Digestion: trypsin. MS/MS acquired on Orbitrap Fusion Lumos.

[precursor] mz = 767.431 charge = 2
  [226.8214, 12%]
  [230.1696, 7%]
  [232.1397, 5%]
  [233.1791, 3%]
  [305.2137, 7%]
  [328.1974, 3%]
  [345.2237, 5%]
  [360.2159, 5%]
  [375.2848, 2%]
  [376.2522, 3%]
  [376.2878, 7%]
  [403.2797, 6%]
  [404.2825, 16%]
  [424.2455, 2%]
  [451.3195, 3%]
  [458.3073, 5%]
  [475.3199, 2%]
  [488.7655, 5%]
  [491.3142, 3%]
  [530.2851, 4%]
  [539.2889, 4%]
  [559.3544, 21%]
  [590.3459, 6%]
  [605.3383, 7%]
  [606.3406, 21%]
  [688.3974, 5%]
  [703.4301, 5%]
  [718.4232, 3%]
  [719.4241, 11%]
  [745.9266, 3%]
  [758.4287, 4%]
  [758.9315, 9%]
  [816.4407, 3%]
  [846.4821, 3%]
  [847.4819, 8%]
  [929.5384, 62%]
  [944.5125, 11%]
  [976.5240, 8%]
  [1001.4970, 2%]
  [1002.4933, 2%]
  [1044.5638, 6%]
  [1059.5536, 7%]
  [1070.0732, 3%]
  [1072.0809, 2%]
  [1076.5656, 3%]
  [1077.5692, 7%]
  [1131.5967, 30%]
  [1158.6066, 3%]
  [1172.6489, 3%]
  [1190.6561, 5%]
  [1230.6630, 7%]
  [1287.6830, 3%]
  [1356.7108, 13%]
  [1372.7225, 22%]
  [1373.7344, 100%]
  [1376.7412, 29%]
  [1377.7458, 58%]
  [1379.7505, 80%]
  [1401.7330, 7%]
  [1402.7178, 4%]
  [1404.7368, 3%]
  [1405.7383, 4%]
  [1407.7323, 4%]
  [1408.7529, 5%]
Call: (+304.21)-AVDLISNVAGDR - 0.90
Modifications: a TMTpro tag on the N-terminus
Calculated monoisotopic mass: 1532.8483 Da
Cleavages seen: 4 of 11
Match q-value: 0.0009
Observed mass: 1532.847 Da
Peak labels:
  [226.8214, 12%] unknown
  [230.1696, 7%] unknown
  [232.1397, 5%] unknown
  [233.1791, 3%] unknown
  [305.2137, 7%] cleaved tag
  [328.1974, 3%] unknown
  [345.2237, 5%] unknown
  [360.2159, 5%] unknown
  [375.2848, 2%] unknown
  [376.2522, 3%] b1
  [376.2878, 7%] unknown
  [403.2797, 6%] unknown
  [404.2825, 16%] unknown
  [424.2455, 2%] unknown
  [451.3195, 3%] unknown
  [458.3073, 5%] unknown
  [475.3199, 2%] b2
  [488.7655, 5%] unknown
  [491.3142, 3%] unknown
  [530.2851, 4%] unknown
  [539.2889, 4%] unknown
  [559.3544, 21%] unknown
  [590.3459, 6%] b3
  [605.3383, 7%] unknown
  [606.3406, 21%] unknown
  [688.3974, 5%] unknown
  [703.4301, 5%] b4
  [718.4232, 3%] unknown
  [719.4241, 11%] unknown
  [745.9266, 3%] unknown
  [758.4287, 4%] parent-H2O++
  [758.9315, 9%] parent-NH3++
  [816.4407, 3%] unknown
  [846.4821, 3%] unknown
  [847.4819, 8%] unknown
  [929.5384, 62%] unknown
  [944.5125, 11%] y9
  [976.5240, 8%] unknown
  [1001.4970, 2%] unknown
  [1002.4933, 2%] unknown
  [1044.5638, 6%] unknown
  [1059.5536, 7%] y10
  [1070.0732, 3%] unknown
  [1072.0809, 2%] unknown
  [1076.5656, 3%] unknown
  [1077.5692, 7%] unknown
  [1131.5967, 30%] unknown
  [1158.6066, 3%] y11
  [1172.6489, 3%] unknown
  [1190.6561, 5%] unknown
  [1230.6630, 7%] unknown
  [1287.6830, 3%] unknown
  [1356.7108, 13%] unknown
  [1372.7225, 22%] unknown
  [1373.7344, 100%] unknown
  [1376.7412, 29%] unknown
  [1377.7458, 58%] unknown
  [1379.7505, 80%] unknown
  [1401.7330, 7%] unknown
  [1402.7178, 4%] unknown
  [1404.7368, 3%] unknown
  [1405.7383, 4%] unknown
  [1407.7323, 4%] unknown
  [1408.7529, 5%] unknown
Apparently also in the isolation window: (+304.21)-VSDLQETLIGR/2 at m/z 767.94, with y2 232.14, y3 345.22, y4 458.31, b2 491.31, y5 559.35, b3 606.34, y6 688.40, b4 719.42, b5 847.48, y8 929.54, b6 976.52, y9 1044.56, b7 1077.57, y10 1131.60, b8 1190.66